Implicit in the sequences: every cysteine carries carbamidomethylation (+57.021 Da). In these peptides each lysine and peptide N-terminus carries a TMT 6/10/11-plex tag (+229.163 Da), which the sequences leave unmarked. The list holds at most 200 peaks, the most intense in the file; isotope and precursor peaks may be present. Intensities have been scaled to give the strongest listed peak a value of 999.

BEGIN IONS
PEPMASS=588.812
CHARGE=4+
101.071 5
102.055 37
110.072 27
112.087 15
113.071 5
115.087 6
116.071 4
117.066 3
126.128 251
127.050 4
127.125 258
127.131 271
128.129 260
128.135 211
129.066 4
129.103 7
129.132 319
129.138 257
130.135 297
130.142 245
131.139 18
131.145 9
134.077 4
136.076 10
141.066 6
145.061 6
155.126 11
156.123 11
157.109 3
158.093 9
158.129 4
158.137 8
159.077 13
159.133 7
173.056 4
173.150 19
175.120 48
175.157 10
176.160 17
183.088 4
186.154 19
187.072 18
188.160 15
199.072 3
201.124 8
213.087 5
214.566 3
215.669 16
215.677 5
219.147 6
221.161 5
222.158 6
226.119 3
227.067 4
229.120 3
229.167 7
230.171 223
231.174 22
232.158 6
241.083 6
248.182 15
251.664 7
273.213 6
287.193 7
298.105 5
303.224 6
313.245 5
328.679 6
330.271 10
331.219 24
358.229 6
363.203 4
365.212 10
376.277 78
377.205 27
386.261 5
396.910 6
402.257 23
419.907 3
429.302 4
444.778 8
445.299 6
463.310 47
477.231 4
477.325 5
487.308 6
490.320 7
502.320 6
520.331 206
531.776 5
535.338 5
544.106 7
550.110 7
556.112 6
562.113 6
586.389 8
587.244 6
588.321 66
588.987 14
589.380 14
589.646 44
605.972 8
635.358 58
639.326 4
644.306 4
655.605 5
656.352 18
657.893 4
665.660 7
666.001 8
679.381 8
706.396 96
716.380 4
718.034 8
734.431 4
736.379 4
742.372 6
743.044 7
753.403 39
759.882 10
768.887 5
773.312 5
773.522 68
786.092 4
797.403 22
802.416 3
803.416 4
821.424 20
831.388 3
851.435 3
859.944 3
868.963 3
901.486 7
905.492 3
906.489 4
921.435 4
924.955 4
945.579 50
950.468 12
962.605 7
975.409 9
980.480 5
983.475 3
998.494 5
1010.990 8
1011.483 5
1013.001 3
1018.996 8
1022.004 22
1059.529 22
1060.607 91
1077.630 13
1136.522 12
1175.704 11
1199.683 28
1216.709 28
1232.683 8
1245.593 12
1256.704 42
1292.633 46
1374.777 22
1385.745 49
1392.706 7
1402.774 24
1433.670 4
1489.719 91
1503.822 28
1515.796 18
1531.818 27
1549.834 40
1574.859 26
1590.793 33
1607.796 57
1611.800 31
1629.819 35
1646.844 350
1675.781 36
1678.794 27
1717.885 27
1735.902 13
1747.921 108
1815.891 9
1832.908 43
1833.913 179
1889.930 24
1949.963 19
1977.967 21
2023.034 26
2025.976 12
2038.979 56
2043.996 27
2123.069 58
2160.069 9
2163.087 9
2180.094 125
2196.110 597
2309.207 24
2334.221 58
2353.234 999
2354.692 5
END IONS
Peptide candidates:
1) TAADKDRGEEDADGSK - 99%
PTMs: only the fixed ones | Elemental formula: C88[13C]12H165N24[15N]3O37 | Theoretical neutral mass: 2351.2173 Da | Explained intensity: 53% | Backbone bonds with an ion: 12 of 15 | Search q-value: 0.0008 | Taxon: Homo sapiens | Measured neutral mass: 2351.219 Da
Ions assigned:
y1 +K 376.277
y2 +S 463.310
y2++ 232.158
y3 +G 520.331
y4 +D 635.358
y5 +A 706.396
y6 +D 821.424
y7 +E 950.468
y9 +GE 1136.522
y10 +R 1292.633
b1 +T 331.219
b2 +A 402.257
b5 +ADK 945.579
b6 +D 1060.607
b7 +R 1216.709
b9 +GE 1402.774
b10 +E 1531.818
b11 +D 1646.844
b12 +A 1717.885
b13 +D 1832.908
b14 +G 1889.930
y3-H2O 502.320
y3-H2O++ 251.664
y6-H2O 803.416
b7-NH3 1199.683
b8-NH3 1256.704
b9-NH3 1385.745
b11-NH3 1629.819
b13-NH3 1815.891
b15-NH3++ 980.480
a1 303.224
a3 445.299
a9 1374.777
a10 1503.822
internal DKD 588.321
immonium E 102.055
immonium R-NH3 112.087
intact tag 230.171
reporter 126.128
reporter 127.125
reporter 127.131
reporter 128.129
reporter 128.135
reporter 129.132
reporter 129.138
reporter 130.135
reporter 130.142
reporter 131.139
reporter 131.145
intact tag 13C 231.174

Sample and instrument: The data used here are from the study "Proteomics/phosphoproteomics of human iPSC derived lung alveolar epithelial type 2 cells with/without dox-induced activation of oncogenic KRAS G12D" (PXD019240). Sample organism: Homo sapiens. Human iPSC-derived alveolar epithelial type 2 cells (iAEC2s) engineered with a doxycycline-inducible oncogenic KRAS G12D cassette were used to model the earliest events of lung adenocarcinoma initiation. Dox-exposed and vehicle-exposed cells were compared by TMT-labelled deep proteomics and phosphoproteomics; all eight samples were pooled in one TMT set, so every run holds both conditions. Recorded for this sample: strain: iPSC line with NKX2-1 GFP and SFTPC tdTomato reporters; material: iPSC-derived alveolar epithelial type 2 cells; genotype: doxycycline-inducible KRAS G12D in AAVS1; extract: whole proteome; tmt mix: doxycycline vs vehicle. Proteins were proteolysed with trypsin. The experiment used Q Exactive HF-X as its mass spectrometer. Note that fragments of known charge are reported as if singly charged.